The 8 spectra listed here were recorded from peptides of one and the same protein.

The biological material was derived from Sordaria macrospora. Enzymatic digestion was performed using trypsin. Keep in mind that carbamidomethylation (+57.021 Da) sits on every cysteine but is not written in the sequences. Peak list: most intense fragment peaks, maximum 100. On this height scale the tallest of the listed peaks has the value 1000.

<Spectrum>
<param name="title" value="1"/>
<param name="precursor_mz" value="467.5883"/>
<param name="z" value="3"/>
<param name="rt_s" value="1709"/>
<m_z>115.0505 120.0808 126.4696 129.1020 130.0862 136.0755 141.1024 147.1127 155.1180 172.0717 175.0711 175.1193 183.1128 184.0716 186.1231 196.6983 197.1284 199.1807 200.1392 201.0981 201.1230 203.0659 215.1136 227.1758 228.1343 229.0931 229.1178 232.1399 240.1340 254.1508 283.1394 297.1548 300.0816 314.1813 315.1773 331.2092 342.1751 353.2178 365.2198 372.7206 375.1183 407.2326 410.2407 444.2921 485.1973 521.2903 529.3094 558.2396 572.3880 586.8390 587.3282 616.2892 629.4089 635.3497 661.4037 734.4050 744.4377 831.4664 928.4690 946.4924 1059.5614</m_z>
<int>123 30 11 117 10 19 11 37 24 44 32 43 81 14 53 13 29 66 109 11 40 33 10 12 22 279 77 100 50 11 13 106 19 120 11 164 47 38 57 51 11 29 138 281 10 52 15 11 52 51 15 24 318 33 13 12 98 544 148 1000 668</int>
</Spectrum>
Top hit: GGNIIDSDGKIVGR, probability 0.99
Ion assignments:
- y9, 946.4924
- y8, 831.4664
- y6, 629.4089
- y4, 444.2921
- b3, 229.0931
- y3, 331.2092
- b2, 115.0505
- y3-NH3, 314.1813
- NI-CO internal, 200.1392
- y2, 232.1399
- y7, 744.4377
- ID internal, 229.1178
- II-CO internal, 199.1807
- GK internal, 186.1231
- y10-H2O²⁺, 521.2903
- y5, 572.3880
- y7²⁺, 372.7206
- y11²⁺, 586.8390
- b4, 342.1751
- GN internal, 172.0717
- y1, 175.1193
- ID-CO internal, 201.1230
- y12-NH3²⁺, 635.3497
- DS internal, 203.0659
- DS-CO internal, 175.0711
- y8-H2O²⁺, 407.2326
- NI internal, 228.1343
- II internal, 227.1758
- a3, 201.0981
- y2-NH3, 215.1136

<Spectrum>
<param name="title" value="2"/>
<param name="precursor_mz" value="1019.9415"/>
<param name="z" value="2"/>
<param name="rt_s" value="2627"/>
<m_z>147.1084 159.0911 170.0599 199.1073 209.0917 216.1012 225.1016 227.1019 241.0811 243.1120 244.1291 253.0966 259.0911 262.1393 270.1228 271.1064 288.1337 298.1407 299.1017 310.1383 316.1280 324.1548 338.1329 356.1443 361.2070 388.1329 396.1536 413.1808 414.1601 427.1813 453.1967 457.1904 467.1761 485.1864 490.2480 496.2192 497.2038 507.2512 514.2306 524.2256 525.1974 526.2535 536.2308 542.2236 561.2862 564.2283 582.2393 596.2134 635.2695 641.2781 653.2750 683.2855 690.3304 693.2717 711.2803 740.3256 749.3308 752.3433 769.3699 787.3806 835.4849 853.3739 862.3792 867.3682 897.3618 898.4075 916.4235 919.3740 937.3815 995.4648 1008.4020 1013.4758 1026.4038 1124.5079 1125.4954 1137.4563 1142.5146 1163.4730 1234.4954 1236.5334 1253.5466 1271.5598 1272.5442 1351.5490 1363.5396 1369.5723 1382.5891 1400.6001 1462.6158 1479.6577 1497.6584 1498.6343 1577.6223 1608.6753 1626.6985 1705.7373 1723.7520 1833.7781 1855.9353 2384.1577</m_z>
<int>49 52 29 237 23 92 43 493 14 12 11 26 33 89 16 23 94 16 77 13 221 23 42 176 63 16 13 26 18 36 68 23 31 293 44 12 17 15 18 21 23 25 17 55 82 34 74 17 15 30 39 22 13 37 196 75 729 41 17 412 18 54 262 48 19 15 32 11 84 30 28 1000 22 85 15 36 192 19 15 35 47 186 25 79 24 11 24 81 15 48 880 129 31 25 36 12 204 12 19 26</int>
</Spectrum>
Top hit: WEPEPEEEPEPEAEVDK, probability 0.99
Ion assignments:
- y9, 1013.4758
- y13, 1497.6584
- y13²⁺, 749.3308
- EP internal, 227.1019
- y7, 787.3806
- EPEE internal, 485.1864
- y15²⁺, 862.3792
- EP-CO internal, 199.1073
- b2, 316.1280
- y15, 1723.7520
- PEPEEE internal, 711.2803
- y10, 1142.5146
- y11, 1271.5598
- EPE internal, 356.1443
- a2, 288.1337
- y2, 262.1393
- y10-H2O, 1124.5079
- y5, 561.2862
- y12, 1400.6001
- y13-H2O²⁺, 740.3256
- PEPEE internal, 582.2393
- EPEP internal, 453.1967
- y3, 361.2070
- b4, 542.2236
- y15-H2O²⁺, 853.3739
- imm W, 159.0911
- y13-H2O, 1479.6577
- y11-H2O, 1253.5466
- y4, 490.2480
- EPE-H2O internal, 338.1329
- PEPEAE internal, 653.2750
- EPEA internal, 427.1813
- y14, 1626.6985
- EE internal, 259.0911
- y8, 916.4235
- PEAEVD internal, 641.2781
- y9-H2O, 995.4648
- b3, 413.1808
- y14-H2O, 1608.6753
- PEAEV internal, 526.2535
- y12-H2O, 1382.5891
- PEP internal, 324.1548
- EP-H2O internal, 209.0917
- b8, 1026.4038
- b7, 897.3618
- a4, 514.2306
- y7-H2O, 769.3699
- PEA internal, 298.1407
- EEE internal, 388.1329
- b10-H2O, 1234.4954
- y8-H2O, 898.4075
- y10-NH3, 1125.4954
- EE-H2O internal, 241.0811
- y6, 690.3304
- y15-H2O, 1705.7373
- y2-H2O, 244.1291

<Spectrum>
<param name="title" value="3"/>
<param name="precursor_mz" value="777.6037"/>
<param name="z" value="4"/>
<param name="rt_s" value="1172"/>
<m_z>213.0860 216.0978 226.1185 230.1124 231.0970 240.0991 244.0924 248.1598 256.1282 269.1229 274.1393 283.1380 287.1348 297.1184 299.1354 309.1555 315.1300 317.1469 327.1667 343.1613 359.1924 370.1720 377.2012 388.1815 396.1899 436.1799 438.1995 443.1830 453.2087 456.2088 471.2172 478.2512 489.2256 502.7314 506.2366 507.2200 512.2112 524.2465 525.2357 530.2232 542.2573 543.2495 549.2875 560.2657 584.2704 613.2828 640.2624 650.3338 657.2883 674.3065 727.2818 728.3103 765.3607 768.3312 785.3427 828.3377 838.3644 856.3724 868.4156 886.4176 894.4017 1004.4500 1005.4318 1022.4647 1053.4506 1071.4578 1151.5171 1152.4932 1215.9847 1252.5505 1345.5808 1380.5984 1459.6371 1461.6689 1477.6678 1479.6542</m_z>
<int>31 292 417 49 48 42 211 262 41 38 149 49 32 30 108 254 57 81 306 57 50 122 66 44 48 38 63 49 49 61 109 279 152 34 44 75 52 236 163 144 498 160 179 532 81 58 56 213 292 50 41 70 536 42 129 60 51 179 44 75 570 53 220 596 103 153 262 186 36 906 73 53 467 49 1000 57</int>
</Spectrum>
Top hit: TATSQAPTQSQDQASQPQTEQEDTATETK, probability 0.99
Ion assignments:
- y13, 1477.6678
- y11, 1252.5505
- y9, 1022.4647
- y8, 894.4017
- y7, 765.3607
- b6, 560.2657
- b6-H2O, 542.2573
- y13-H2O, 1459.6371
- QP internal, 226.1185
- PTQ internal, 327.1667
- SQ internal, 216.0978
- y4, 478.2512
- y2, 248.1598
- y10, 1151.5171
- PTQ-H2O internal, 309.1555
- y9-NH3, 1005.4318
- y6, 650.3338
- QD internal, 244.0924
- y5, 549.2875
- b5, 489.2256
- b3, 274.1393
- b5-H2O, 471.2172
- TSQ-H2O internal, 299.1354
- TSQ internal, 317.1469
- PQTEQ internal, 584.2704
- b9, 886.4176
- y3, 377.2012
- PQTE internal, 456.2088
- DQA internal, 315.1300
- b4-H2O, 343.1613
- y12, 1380.5984
- y9-H2O, 1004.4500
- y15-NH3²⁺, 838.3644
- y3-H2O, 359.1924
- TQ internal, 230.1124
- TE internal, 231.0970
- b9-H2O, 868.4156
- ATSQ internal, 388.1815
- b3-H2O, 256.1282
- SQA-H2O internal, 269.1229
- y9-H2O²⁺, 502.7314
- SQA internal, 287.1348
- TE-H2O internal, 213.0860

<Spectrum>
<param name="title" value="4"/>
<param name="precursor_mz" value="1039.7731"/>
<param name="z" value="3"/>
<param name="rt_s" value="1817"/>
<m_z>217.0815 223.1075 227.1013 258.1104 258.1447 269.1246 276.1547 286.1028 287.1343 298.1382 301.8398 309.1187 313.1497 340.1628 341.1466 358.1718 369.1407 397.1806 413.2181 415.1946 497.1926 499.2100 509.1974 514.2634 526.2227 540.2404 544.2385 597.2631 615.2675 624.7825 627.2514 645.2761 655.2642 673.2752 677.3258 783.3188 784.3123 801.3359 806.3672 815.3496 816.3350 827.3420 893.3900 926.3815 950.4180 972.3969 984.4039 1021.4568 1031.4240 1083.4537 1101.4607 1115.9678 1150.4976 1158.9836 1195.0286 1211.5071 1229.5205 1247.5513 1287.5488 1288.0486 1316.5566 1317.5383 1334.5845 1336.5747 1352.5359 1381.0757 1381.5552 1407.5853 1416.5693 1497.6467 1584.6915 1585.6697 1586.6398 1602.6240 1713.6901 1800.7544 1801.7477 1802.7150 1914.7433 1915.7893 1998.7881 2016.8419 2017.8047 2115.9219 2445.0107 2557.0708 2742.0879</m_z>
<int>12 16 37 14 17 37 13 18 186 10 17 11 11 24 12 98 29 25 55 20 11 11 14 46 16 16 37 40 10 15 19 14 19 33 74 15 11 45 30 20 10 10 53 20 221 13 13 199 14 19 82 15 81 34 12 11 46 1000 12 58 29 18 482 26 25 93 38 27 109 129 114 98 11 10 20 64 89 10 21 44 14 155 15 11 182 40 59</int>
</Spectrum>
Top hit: SAQAGEEGASNVTDSESYSPEAGSEYTHEK, probability 0.99
Ion assignments:
- y11, 1247.5513
- y12, 1334.5845
- y8, 950.4180
- y9, 1021.4568
- b3, 287.1343
- y23, 2445.0107
- y18, 2016.8419
- y13, 1497.6467
- y14, 1584.6915
- b4, 358.1718
- y16 13C, 1801.7477
- b12, 1101.4607
- y10, 1150.4976
- y5, 677.3258
- y16, 1800.7544
- y26-H2O, 2742.0879
- y3, 413.2181
- y7, 893.3900
- y11-H2O, 1229.5205
- y4, 514.2634
- b9, 801.3359
- y17, 1915.7893
- y24-NH3, 2557.0708
- PE internal, 227.1013
- b3-H2O, 269.1246
- b6, 544.2385
- y21²⁺, 1158.9836
- b7, 673.2752
- y6, 806.3672
- y12-H2O, 1316.5566
- y27-NH3²⁺, 1407.5853
- b5-H2O, 397.1806
- b4-H2O, 340.1628
- y15, 1713.6901
- b5, 415.1946
- b12-H2O, 1083.4537
- b7-H2O, 655.2642
- b14, 1317.5383
- y2-H2O, 258.1447
- b6-H2O, 526.2227
- b9-H2O, 783.3188
- y18-H2O, 1998.7881
- AGE internal, 258.1104
- b11-H2O, 984.4039
- y2, 276.1547
- b4-NH3, 341.1466
- TD internal, 217.0815
- y24²⁺, 1287.5488
- y19, 2115.9219
- b9-NH3, 784.3123
- b17-H2O, 1602.6240
- PEA internal, 298.1382
- y11-H2O²⁺, 615.2675

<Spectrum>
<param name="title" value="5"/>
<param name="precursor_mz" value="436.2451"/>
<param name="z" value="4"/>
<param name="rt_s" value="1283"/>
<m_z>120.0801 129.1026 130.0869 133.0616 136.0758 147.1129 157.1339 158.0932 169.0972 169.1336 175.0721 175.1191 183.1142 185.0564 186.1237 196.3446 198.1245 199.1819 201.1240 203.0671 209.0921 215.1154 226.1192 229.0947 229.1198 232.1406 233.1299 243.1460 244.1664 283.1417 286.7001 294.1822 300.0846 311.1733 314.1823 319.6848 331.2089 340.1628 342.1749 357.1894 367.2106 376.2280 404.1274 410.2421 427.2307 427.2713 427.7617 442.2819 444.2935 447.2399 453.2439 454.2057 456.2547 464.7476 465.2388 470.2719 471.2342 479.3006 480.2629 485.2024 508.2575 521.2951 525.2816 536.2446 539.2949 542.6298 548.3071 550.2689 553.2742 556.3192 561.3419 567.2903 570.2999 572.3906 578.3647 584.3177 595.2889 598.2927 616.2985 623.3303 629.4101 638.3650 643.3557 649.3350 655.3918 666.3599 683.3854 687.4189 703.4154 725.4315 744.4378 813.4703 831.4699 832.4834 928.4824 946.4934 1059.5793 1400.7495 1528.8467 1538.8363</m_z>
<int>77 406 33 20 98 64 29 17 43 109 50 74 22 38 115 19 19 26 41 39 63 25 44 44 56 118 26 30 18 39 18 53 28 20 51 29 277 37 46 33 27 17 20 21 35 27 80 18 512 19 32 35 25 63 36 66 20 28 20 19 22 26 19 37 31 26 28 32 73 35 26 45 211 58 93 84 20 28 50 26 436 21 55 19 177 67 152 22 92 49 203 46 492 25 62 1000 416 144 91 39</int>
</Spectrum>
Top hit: VNKGGNIIDSDGKIVGR, probability 0.99
Ion assignments:
- y9, 946.4934
- y4, 444.2935
- y8, 831.4699
- y6, 629.4101
- y10, 1059.5793
- y3, 331.2089
- b6, 570.2999
- y7, 744.4378
- a7, 655.3918
- b7, 683.3854
- y14, 1400.7495
- y2, 232.1406
- a2, 186.1237
- y15, 1528.8467
- y1, 175.1191
- b6-NH3, 553.2742
- b7-NH3, 666.3599
- y9-H2O²⁺, 464.7476
- y9-H2O, 928.4824
- y5, 572.3906
- ID internal, 229.1198
- y3-NH3, 314.1823
- DS-CO internal, 175.0721
- GGNI internal, 342.1749
- GGN internal, 229.0947
- ID-CO internal, 201.1240
- DS internal, 203.0671
- DS-H2O internal, 185.0564
- y9-NH3²⁺, 465.2388
- NKGG internal, 357.1894
- NK internal, 243.1460
- y4-NH3, 427.2713
- y2-NH3, 215.1154
- b5, 456.2547
- y5²⁺, 286.7001
- y1-NH3, 158.0932

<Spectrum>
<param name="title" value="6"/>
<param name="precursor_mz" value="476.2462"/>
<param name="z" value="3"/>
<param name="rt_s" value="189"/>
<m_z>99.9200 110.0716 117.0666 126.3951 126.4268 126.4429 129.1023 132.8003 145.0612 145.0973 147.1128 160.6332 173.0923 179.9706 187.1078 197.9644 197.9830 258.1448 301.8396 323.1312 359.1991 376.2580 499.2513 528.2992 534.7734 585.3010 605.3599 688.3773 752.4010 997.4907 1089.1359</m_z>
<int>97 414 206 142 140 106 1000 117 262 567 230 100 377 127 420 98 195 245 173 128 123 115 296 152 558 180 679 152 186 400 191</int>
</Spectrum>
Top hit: SGLTAGSTM[+15.9949]TGATKK, probability 0.99
Ion assignments:
- y1-H2O, 129.1023
- y6, 605.3599
- TA-CO internal, 145.0973
- y11²⁺, 534.7734
- y10, 997.4907
- TA internal, 173.0923
- y10²⁺, 499.2513
- b2, 145.0612
- b3, 258.1448
- y1, 147.1128
- a2, 117.0666
- y7, 752.4010
- y12²⁺, 585.3010
- b4, 359.1991
- y3, 376.2580

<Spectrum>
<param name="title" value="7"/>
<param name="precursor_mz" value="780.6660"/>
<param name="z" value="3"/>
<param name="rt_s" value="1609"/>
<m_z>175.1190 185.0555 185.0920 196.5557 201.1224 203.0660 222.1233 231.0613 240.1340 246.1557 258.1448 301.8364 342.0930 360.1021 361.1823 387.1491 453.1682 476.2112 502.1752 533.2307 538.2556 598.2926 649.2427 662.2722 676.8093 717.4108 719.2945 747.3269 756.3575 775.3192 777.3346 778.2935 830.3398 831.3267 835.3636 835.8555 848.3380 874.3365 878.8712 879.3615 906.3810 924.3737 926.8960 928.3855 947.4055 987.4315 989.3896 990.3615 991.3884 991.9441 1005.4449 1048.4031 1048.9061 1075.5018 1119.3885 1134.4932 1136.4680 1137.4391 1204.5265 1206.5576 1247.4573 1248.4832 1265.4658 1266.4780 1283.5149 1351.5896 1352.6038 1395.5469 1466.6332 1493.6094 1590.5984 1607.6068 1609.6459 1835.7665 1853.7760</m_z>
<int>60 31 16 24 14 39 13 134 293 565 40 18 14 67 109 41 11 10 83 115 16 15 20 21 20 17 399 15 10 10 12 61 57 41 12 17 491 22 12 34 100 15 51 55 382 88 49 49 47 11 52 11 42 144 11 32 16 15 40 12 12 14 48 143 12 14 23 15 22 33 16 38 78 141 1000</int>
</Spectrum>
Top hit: DDEKPSSDDFEKVEGEGDDAR, probability 0.99
Ion assignments:
- y2, 246.1557
- y8, 848.3380
- y7, 719.2945
- y9, 947.4055
- EK-H2O internal, 240.1340
- y10, 1075.5018
- y17-NH3, 1835.7665
- b2, 231.0613
- y5, 533.2307
- y3, 361.1823
- PSSDD internal, 502.1752
- b3, 360.1021
- y1, 175.1190
- y17²⁺, 926.8960
- b11, 1265.4658
- PSSD internal, 387.1491
- EK internal, 258.1448
- y11, 1204.5265
- a2, 203.0660
- y13, 1466.6332
- b8, 874.3365
- y6, 662.2722
- PSSDDF internal, 649.2427
- y10²⁺, 538.2556
- PS internal, 185.0920
- b17-NH3²⁺, 924.3737
- b3-H2O, 342.0930
- b11-H2O, 1247.4573
- y4, 476.2112

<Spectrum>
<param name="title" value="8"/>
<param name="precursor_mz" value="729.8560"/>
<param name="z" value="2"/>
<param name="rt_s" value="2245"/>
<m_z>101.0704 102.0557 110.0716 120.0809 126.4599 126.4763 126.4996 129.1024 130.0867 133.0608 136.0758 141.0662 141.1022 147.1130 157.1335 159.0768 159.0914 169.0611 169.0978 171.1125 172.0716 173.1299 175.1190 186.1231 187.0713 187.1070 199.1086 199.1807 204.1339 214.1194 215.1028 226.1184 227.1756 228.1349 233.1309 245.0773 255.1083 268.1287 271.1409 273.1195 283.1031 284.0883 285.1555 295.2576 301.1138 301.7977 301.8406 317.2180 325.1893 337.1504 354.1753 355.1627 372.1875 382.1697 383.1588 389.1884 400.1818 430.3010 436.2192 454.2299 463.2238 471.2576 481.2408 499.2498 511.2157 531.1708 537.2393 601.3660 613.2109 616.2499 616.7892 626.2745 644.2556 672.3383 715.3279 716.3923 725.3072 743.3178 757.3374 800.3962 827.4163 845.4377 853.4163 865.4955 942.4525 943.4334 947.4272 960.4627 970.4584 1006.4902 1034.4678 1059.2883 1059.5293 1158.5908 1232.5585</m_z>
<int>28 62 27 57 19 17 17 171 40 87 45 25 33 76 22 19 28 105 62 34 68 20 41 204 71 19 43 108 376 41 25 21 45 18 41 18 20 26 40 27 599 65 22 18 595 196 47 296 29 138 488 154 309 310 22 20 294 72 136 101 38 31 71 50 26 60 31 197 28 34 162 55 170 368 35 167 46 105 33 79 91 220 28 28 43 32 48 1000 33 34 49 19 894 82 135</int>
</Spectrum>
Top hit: EGNVVDEDGNIIGK, probability 0.99
Ion assignments:
- y9, 960.4627
- y10, 1059.5293
- b3-H2O, 283.1031
- b3, 301.1138
- y2, 204.1339
- b4-H2O, 382.1697
- a4, 372.1875
- y3, 317.2180
- b4, 400.1818
- y8, 845.4377
- y2-H2O, 186.1231
- y6, 601.3660
- y1-H2O, 129.1024
- y7, 716.3923
- II-CO internal, 199.1807
- b7, 743.3178
- b2-H2O, 169.0611
- y11, 1158.5908
- y1, 147.1130
- y4, 430.3010
- b2, 187.0713
- b5-H2O, 481.2408
- GN internal, 172.0716
- b3-NH3, 284.0883
- a1, 102.0557
- b5, 499.2498
- b7-H2O, 725.3072
- II internal, 227.1756
- y9-H2O, 942.4525
- NV internal, 214.1194
- y1-NH3, 130.0867
- GNV internal, 271.1409
- a7, 715.3279
- IG internal, 171.1125
- y9-NH3, 943.4334
- a5, 471.2576
- a3, 273.1195
- VD internal, 215.1028
- GNI internal, 285.1555
- b4-NH3, 383.1588
- y2-NH3, 187.1070
- a2, 159.0768
- DE internal, 245.0773
- NI internal, 228.1349

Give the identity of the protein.
DUF6987 domain-containing protein (SMACR_01815, A0A8S9A5T4).

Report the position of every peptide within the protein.
SAQAGEEGASNVTDSESYSPEAGSEYTHEK (35-64), DDEKPSSDDFEKVEGEGDDAR (86-106), SGLTAGSTMTGATKK (188-202), TATSQAPTQSQDQASQPQTEQEDTATETK (206-234), VNKGGNIIDSDGKIVGR (407-423), GGNIIDSDGKIVGR (410-423), WEPEPEEEPEPEAEVDK (529-545), EGNVVDEDGNIIGK (694-707).

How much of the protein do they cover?
covered=143; length=973 residues; coverage=15%